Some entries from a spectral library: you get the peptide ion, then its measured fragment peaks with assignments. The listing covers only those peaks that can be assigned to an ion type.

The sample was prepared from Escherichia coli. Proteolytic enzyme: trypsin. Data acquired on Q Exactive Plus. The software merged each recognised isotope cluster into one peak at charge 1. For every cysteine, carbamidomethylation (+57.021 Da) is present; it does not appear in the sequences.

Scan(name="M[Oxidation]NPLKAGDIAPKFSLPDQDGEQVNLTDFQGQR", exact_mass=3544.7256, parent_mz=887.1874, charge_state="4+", peakList=[
    (101.071,5,"immonium Q"),
    (175.118,5,"y1"),
    (228.133,4,"int(QV)"),
    (262.084,7,"b2"),
    (360.197,18,"y3"),
    (488.259,8,"y4"),
    (514.261,4,"b10++"),
    (573.337,12,"int(PKFSL)"),
    (635.322,10,"y5"),
    (642.236,6,"int(PDQDGE)"),
    (743.886,3,"b14++"),
    (750.349,29,"y6"),
    (791.923,5,"b15-NH3++"),
    (843.396,5,"b8"),
    (851.399,90,"y7"),
    (956.482,12,"b9"),
    (964.472,22,"y8"),
    (1027.526,47,"b10"),
    (1028.001,14,"b19++"),
    (1056.511,16,"b20++"),
    (1061.499,10,"y9-NH3"),
    (1078.526,100,"y9"),
    (1112.536,3,"b21-NH3++"),
    (1177.578,23,"y10"),
    (1599.845,40,"b15"),
    (1811.927,26,"b17"),
    (2241.067,50,"b21"),
    (2369.122,37,"b22")
])
Est. probability: 0.99

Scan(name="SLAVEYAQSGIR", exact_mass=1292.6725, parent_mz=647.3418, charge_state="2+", peakList=[
    (136.076,25,"immonium Y"),
    (143.118,12,"int(AV-CO)"),
    (171.113,15,"int(AV)"),
    (173.128,49,"a2"),
    (175.119,10,"y1"),
    (201.123,59,"b2"),
    (229.118,8,"int(VE)"),
    (272.160,64,"b3"),
    (288.206,2,"y2"),
    (343.234,6,"a4"),
    (371.230,3,"b4"),
    (432.256,7,"y4"),
    (500.267,3,"b5"),
    (560.315,15,"y5"),
    (631.352,31,"y6"),
    (776.399,13,"y7-H2O"),
    (794.414,68,"y7"),
    (923.455,100,"y8"),
    (1022.523,46,"y9"),
    (1093.557,47,"y10")
])
Est. probability: 0.99

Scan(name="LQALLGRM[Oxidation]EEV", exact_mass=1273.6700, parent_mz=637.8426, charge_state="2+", peakList=[
    (157.133,7,"int(AL-CO)"),
    (185.128,5,"int(AL)"),
    (225.123,16,"b2-NH3"),
    (229.118,5,"y2-H2O"),
    (242.150,81,"b2"),
    (298.213,3,"int(ALL)"),
    (313.187,57,"b3"),
    (426.268,10,"b4"),
    (579.298,4,"b10++"),
    (672.331,7,"y6-CH4SO"),
    (736.328,46,"y6"),
    (785.412,10,"y7-CH4SO"),
    (849.413,45,"y7"),
    (962.492,20,"y8"),
    (969.532,27,"y9-CH4SO"),
    (1033.532,100,"y9")
])
Est. probability: 0.99

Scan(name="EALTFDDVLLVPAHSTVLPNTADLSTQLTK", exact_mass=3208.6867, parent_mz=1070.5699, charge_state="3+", peakList=[
    (110.071,5,"immonium H"),
    (120.081,5,"immonium F"),
    (129.102,6,"y1-H2O"),
    (173.092,10,"a2"),
    (183.076,5,"b2-H2O"),
    (201.087,28,"b2"),
    (201.123,6,"int(TV)"),
    (215.139,7,"int(LT)"),
    (296.159,7,"b3-H2O"),
    (306.156,4,"int(PAH)"),
    (314.170,13,"b3"),
    (397.207,17,"b4-H2O"),
    (415.219,10,"b4"),
    (479.175,5,"int(TFDD)"),
    (494.233,4,"int(PAHST)"),
    (544.276,7,"b5-H2O"),
    (593.303,14,"int(PAHSTV)"),
    (692.370,6,"y13-H2O++"),
    (790.469,8,"y7"),
    (873.394,11,"b8-H2O"),
    (891.403,8,"b8"),
    (905.490,9,"y8"),
    (976.527,5,"y9"),
    (986.483,7,"b9-H2O"),
    (988.515,5,"y19-H2O++"),
    (1004.492,5,"b9"),
    (1038.548,6,"y20-NH3++"),
    (1117.573,6,"b10"),
    (1191.623,5,"y11"),
    (1270.660,8,"y12-H2O"),
    (1288.672,100,"y12"),
    (1401.758,28,"y13"),
    (1688.908,7,"y16"),
    (1825.961,12,"y17"),
    (1977.043,8,"y19-NH3"),
    (1994.052,90,"y19"),
    (2093.118,39,"y20"),
    (2206.199,24,"y21"),
    (2319.286,39,"y22"),
    (2648.414,27,"y25"),
    (2795.479,31,"y26"),
    (2896.528,31,"y27")
])
Est. probability: 0.99